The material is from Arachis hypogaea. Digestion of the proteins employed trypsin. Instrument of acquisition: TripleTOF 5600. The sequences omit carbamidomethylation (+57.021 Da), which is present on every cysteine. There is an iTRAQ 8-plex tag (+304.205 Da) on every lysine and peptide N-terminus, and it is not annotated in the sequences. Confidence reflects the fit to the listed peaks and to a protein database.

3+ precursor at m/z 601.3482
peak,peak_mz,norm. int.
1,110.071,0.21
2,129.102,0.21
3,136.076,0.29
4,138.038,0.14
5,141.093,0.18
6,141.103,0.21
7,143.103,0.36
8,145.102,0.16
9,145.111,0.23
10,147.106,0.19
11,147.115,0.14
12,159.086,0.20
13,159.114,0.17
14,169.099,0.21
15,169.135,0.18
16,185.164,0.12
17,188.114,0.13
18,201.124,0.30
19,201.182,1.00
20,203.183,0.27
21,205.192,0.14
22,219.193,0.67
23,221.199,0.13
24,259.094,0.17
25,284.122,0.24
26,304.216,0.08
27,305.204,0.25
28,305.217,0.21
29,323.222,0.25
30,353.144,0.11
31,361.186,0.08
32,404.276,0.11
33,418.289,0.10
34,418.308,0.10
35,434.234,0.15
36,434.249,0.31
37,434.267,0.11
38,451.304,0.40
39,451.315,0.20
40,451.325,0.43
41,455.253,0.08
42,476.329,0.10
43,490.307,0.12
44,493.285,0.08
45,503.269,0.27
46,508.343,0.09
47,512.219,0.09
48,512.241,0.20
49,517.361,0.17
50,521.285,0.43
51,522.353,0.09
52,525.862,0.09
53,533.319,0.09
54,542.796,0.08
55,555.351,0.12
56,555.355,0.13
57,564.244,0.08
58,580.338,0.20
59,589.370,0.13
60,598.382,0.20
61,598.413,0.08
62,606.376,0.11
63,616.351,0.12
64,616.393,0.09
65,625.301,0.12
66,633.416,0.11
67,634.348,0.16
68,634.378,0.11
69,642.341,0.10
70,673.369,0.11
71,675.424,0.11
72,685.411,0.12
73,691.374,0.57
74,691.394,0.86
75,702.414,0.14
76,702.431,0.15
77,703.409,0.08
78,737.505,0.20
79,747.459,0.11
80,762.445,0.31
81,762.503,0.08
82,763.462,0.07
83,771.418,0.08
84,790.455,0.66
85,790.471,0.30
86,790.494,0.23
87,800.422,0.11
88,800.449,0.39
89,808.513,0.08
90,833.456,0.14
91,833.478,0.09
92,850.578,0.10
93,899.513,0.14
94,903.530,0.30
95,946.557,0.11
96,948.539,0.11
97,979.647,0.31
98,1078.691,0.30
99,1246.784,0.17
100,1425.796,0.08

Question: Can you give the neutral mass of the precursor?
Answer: Evaluating 3 × (m/z − 1.00728) gives 1801.023 Da.

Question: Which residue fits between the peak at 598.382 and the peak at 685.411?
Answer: That is a gap of 87.029, so it matches serine (S) (residue mass 87.032).

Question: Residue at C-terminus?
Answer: Lysine, symbol K.

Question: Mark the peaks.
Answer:
451.315: y_1
598.382: y_2
685.411: y_3
800.449: y_4
899.513: y_5
434.249: b_1
521.285: b_2
634.378: b_3
691.394: b_4
790.455: b_5
903.530: b_6
503.269: b_2-18
616.351: b_3-18
673.369: b_4-18
493.285: a_2
606.376: a_3

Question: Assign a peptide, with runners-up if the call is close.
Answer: ESLGVIVN(deam)SFK [secure]

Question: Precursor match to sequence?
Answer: With a calculated m/z of 601.3555, the error comes to -12.1 ppm.